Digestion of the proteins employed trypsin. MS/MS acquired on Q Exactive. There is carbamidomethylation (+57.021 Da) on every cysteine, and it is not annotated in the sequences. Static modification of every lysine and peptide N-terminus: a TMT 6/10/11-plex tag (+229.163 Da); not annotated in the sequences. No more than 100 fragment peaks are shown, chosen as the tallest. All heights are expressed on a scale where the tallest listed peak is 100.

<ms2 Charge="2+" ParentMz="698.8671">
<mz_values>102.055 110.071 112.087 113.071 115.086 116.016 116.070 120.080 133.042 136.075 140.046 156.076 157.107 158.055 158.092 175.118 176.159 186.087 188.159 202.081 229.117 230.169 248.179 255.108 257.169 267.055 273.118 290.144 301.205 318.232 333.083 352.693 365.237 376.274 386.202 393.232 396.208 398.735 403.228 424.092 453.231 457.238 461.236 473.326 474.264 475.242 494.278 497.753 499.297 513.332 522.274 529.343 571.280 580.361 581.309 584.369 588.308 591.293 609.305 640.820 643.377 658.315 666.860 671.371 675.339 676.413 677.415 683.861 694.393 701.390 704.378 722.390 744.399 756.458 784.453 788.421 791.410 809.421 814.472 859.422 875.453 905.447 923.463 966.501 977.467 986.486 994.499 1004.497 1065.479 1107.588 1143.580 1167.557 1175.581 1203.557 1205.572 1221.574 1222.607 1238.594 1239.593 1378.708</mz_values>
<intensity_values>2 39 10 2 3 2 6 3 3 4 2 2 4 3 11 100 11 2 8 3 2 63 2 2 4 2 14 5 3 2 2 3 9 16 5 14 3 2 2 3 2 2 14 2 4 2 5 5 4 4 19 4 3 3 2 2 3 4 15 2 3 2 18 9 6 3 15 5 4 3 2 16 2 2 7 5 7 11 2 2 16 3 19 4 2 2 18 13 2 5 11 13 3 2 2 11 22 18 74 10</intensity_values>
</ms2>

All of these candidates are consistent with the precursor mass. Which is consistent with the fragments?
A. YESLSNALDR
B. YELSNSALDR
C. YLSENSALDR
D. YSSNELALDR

A fits best.

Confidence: confident, 99%
Fragment annotation:
175.118	y1+
290.144	y2+
403.228	y3+
474.264	y4+
588.308	y5+
675.339	y6+
788.421	y7+
875.453	y8+
1004.497	y9+
393.232	b1+
522.274	b2+
609.305	b3+
722.390	b4+
809.421	b5+
923.463	b6+
994.499	b7+
1107.588	b8+
1222.607	b9+
157.107	y1-H2O+
158.092	y1-NH3+
273.118	y2-NH3+
386.202	y3-NH3+
457.238	y4-NH3+
571.280	y5-NH3+
658.315	y6-NH3+
986.486	y9-H2O+
591.293	b3-H2O+
704.378	b4-H2O+
791.410	b5-H2O+
905.447	b6-H2O+
977.467	b7-NH3+
1205.572	b9-NH3+
365.237	a1+
494.278	a2+
581.309	a3+
694.393	a4+
966.501	a7+
186.087	int(NA)
202.081	int(SN)
229.117	int(LD)
102.055	imm. E
112.087	imm. R-NH3
136.075	imm. Y
230.169	tag ion